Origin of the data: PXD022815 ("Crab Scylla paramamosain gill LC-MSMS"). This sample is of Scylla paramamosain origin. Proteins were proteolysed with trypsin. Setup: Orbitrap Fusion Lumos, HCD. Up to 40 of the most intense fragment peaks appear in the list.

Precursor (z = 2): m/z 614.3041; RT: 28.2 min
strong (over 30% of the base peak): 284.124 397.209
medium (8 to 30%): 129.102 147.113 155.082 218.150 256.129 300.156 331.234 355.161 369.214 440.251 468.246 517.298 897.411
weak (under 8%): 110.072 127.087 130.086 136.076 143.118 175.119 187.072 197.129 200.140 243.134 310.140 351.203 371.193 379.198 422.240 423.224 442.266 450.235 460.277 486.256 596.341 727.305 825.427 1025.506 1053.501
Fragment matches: b7 897.411; imm. Y 136.076; b9 1053.501; a9 1025.506; a2 143.118
Top hit: VAYYREDVGVG
Estimated confidence: 0.45
Lower-ranked matches: none